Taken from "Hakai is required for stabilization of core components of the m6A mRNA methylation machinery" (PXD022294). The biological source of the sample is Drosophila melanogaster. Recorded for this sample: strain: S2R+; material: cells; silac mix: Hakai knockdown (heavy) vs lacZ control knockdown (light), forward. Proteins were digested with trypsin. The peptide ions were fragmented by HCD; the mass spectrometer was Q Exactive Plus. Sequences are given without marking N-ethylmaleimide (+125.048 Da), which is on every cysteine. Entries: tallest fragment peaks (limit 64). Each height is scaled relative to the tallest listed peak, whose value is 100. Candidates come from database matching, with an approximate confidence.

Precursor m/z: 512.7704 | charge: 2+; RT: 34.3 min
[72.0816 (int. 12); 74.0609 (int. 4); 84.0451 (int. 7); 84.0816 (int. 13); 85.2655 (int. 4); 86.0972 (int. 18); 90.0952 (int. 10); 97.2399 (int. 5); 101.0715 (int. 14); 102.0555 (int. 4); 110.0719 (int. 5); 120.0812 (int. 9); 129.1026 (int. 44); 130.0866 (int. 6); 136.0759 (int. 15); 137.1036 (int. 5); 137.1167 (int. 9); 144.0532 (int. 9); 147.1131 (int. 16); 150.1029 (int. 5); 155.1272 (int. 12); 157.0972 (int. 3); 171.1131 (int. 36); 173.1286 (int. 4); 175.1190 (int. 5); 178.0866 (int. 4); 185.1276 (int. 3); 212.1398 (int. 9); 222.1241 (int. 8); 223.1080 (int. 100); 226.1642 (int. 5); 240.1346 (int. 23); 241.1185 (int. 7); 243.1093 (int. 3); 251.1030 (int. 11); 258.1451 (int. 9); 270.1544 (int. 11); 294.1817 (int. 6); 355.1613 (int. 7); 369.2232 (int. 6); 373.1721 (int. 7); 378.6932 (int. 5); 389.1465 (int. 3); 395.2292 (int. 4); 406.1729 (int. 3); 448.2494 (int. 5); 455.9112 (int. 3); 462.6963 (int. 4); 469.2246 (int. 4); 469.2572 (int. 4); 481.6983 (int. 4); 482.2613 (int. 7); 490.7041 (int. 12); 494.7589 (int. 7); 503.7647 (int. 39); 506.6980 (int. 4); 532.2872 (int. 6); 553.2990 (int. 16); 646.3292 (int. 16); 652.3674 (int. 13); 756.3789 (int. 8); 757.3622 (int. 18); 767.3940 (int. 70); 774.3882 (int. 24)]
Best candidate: [Acetyl]-SKDVASTFK
Match confidence: good
Modified residues: acetylation on the N-terminus; Calculated monoisotopic mass: 1023.5237 Da; Intensity explained: 42%; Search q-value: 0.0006; Observed mass: 1023.526 Da; Stretches of unproven order: none
What each peak is:
72.0816 imm. V
74.0609 imm. T
84.0816 imm. K-NH3
102.0555 a1
120.0812 imm. F
129.1026 y1-H2O
130.0866 y1-NH3
147.1131 y1
240.1346 b2-H2O
241.1185 b2-NH3
258.1451 b2
294.1817 y2
355.1613 b3-H2O
373.1721 b3
395.2292 y3
448.2494 y8++
482.2613 y4
503.7647 parent-H2O++
553.2990 y5
652.3674 y6
767.3940 y7